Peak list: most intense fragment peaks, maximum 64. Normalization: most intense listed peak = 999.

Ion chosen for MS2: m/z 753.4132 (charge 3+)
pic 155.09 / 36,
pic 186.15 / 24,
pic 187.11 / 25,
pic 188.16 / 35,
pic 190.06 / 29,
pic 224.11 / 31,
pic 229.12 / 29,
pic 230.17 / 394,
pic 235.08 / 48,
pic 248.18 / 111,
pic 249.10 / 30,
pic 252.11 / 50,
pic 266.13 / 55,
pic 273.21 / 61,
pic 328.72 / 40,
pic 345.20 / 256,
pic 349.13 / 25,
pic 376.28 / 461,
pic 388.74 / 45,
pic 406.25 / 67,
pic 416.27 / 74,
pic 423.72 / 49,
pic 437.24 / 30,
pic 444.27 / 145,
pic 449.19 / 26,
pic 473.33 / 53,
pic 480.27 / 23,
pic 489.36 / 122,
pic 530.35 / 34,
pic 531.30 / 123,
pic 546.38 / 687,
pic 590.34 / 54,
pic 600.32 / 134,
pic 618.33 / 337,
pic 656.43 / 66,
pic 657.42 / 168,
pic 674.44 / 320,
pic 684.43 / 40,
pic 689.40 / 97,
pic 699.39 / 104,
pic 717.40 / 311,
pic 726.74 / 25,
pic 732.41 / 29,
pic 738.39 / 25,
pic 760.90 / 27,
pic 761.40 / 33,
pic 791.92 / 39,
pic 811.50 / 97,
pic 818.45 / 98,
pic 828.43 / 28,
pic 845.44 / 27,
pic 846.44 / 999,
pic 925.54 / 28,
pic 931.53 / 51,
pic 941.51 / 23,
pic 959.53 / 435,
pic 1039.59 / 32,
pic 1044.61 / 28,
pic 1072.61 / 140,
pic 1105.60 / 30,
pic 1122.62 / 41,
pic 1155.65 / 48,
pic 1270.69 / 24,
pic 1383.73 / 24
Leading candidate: [TMT6plex]-DVSSVELLM[Oxidation]NNHQGIK[TMT6plex] (99%)
Molecular formula: C91[13C]8H166N24[15N]2O31S
Calculated monoisotopic mass: 2257.2142 Da
Error: +1.6 ppm
Bonds covered: 15 of 15
From protein: Spectrin beta chain, non-erythrocytic 1 (Sptbn1, Q62261)
Position in protein: 1942-1957
Precursor neutral mass: 2257.218 Da
Residues the ladder does not order: none
Assigned peaks: {"int(VS)": 187.11, "int(NH-CO)": 224.11, "int(VE)": 229.12, "intact tag": 230.17, "int(NH)": 252.11, "int(HQ)": 266.13, "b1": 345.20, "y1": 376.28, "y5^2+": 406.25, "a2": 416.27, "b2": 444.27, "y2": 489.36, "b3": 531.30, "y3": 546.38, "a4": 590.34, "b4-H2O": 600.32, "b4": 618.33, "y4-H2O": 656.43, "y4-NH3": 657.42, "y4": 674.44, "a5": 689.40, "b5-H2O": 699.39, "b5": 717.40, "y5": 811.50, "a6": 818.45, "b6-H2O": 828.43, "b6": 846.44, "y6": 925.54, "a7": 931.53, "b7-H2O": 941.51, "b7": 959.53, "y7": 1039.59, "a8": 1044.61, "b8": 1072.61, "y8-CH4SO": 1122.62, "b9-CH4SO": 1155.65, "b11-CH4SO": 1383.73}

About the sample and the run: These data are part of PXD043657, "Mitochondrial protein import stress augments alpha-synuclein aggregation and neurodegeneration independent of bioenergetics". The sample is from Mus musculus. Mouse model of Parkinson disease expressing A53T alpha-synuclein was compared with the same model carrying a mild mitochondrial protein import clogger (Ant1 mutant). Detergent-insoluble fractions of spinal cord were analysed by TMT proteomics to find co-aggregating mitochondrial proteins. Enzyme used for proteolysis: trypsin. The instrument in this experiment was Orbitrap Fusion Lumos.